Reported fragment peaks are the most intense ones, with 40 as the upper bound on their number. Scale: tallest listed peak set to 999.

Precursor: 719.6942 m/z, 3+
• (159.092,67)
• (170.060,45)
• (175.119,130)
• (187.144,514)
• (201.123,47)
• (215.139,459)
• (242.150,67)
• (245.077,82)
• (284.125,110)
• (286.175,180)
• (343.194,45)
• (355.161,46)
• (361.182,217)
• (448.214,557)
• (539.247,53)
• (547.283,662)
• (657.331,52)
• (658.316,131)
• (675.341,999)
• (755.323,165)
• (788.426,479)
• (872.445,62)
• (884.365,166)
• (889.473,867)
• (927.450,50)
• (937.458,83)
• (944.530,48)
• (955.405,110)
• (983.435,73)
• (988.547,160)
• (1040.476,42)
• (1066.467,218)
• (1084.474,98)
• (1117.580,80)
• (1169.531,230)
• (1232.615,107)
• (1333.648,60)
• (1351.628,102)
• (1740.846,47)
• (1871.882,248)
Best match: TLAPADGPTTDEVTLQVSGER (confident, 99%)
PTMs: none | Calculated mass: 2156.0597 Da | Mass error: +0.5 ppm | Intensity explained: 85% | Bonds covered: 13 of 20 | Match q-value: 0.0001 | Protein match: Serine/threonine-protein kinase/endoribonuclease IRE2 (ERN2, Q76MJ5) | Taxon: Homo sapiens | Measured neutral mass: 2156.061 Da | Residues whose order the peaks leave open: T1-L2, P4-T9, G19-E20
Identified fragments: 675.341: y6+ | 889.473: y8+ | 547.283: y5+ | 448.214: y4+ | 187.144: a2+ | 788.426: y7+ | 215.139: b2+ | 1871.882: y18+ | 1169.531: b12+ | 361.182: y3+ | 286.175: b3+ | 988.547: y9+ | 658.316: y6-NH3+ | 175.119: y1+ | 284.125: PAD internal | 1232.615: y11+ | 1351.628: b14-H2O+ | 245.077: DE internal | 1117.580: y10+ | 242.150: LQ internal | 872.445: y8-NH3+ | 1333.648: y12+ | 539.247: PADGPT internal | 657.331: y6-H2O+ | 927.450: y18-H2O++ | 201.123: VT internal | 355.161: APAD internal | 343.194: TLQ internal

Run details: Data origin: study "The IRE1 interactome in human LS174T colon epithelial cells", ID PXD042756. Sample source (organism): Homo sapiens. Affinity purification mass spectrometry in LS174T colon epithelial cells compared interaction partners of FLAG-tagged IRE1beta and IRE1alpha against empty-vector control cells. Transgene expression was induced with doxycycline, with three pulldown repeats per condition. Experimental condition: strain: LS174T; material: colon epithelial cell line. Cleaved with trypsin. Instrument used: Q Exactive. Fragment m/z values are singly charged equivalents where a charge could be assigned, and as recorded otherwise.